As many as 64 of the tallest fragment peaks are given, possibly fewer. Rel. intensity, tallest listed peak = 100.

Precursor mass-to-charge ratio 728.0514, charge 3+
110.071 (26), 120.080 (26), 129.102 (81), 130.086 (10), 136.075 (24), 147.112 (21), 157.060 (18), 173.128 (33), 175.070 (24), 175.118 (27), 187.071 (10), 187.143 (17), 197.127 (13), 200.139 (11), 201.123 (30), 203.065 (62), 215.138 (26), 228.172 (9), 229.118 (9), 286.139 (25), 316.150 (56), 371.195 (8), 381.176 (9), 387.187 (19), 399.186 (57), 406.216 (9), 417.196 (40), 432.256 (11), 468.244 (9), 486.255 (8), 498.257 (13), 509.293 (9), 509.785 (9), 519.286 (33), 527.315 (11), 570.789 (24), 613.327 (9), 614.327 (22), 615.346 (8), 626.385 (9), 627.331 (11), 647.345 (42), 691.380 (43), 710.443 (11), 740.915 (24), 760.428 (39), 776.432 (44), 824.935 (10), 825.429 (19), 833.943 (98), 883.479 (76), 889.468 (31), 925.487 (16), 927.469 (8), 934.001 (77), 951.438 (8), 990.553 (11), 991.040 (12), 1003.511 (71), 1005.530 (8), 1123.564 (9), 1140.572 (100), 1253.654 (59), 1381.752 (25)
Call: SDLTVDAVKLHNELQSGSLR
Match confidence: 99%
Modifications: none
Formula: C92H156N28O33
Calculated monoisotopic mass: 2181.1390 Da
Precursor mass error: -3.0 ppm
Explained intensity: 79%
Cleavages seen: 16 of 19
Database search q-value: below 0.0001
Organism: Homo sapiens
Observed mass: 2181.132 Da
Order taken from the database: S1-D2, G17-L19
Labelled peaks:
1140.572,y10
833.943,y15(2+)
934.001,y17(2+)
883.479,y16(2+)
1003.511,y9
203.065,b2
1253.654,y11
399.186,b4-H2O
316.150,b3
776.432,y14(2+)
691.380,y12(2+)
647.345,y6
417.196,b4
760.428,y7
519.286,y5
173.128,int. TV-CO
889.468,y8
201.123,int. TV
175.118,y1
110.071,imm. H
215.138,int. LT
286.139,int. VDA
1381.752,y12
570.789,y10(2+)
740.915,y13(2+)
175.070,a2
387.187,int. TVDA
825.429,y15-NH3(2+)
187.143,int. LT-CO
925.487,y17-NH3(2+)
498.257,b5-H2O
197.127,int. LT-H2O
990.553,y18(2+)
432.256,y4
627.331,y11(2+)
824.935,y15-H2O(2+)
187.071,int. DA
229.118,int. DL
228.172,int. VK

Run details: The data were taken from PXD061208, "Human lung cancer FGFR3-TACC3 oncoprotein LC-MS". Biological source: Homo sapiens. Conditions of this sample: strain: A549; material: cell lysate immunoprecipitate; genotype: FGFR3 overexpression; extract: anti-FLAG immunoprecipitation. Proteolysis was carried out with trypsin. Precursors were fragmented using HCD; instrument: Orbitrap Exploris 480.